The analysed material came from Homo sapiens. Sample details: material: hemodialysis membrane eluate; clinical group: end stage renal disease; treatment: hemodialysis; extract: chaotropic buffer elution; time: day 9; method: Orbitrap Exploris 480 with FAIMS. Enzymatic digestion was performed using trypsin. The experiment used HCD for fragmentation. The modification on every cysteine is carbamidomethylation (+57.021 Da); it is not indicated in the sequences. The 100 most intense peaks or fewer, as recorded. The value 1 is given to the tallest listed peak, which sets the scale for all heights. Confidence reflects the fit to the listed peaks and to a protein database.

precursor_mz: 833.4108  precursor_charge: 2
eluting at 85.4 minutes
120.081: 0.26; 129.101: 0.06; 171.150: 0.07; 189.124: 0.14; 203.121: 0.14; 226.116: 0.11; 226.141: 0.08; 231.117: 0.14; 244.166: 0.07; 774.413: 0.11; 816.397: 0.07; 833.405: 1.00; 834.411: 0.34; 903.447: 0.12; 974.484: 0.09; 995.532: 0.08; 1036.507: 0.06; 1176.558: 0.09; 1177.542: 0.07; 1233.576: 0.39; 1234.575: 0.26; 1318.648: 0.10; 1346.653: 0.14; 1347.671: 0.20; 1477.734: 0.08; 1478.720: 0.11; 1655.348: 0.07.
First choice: RFDEILEASDGIMVA 99%
Calculated mass: 1664.8080 Da | Precursor mass error: -0.6 ppm | Share of listed intensity explained: 65% | Bond coverage: 7 of 14 | Species: Homo sapiens | Neutral mass: 1664.807 Da
Marked peaks: 189.124 y2, 774.413 b6, 903.447 b7, 974.484 b8, 1176.558 b10, 1233.576 b11, 1346.653 b12, 833.405 precursor^2+, 203.121 int MV-28, 231.117 int MV, 120.081 imm F, 1234.575 b11 13C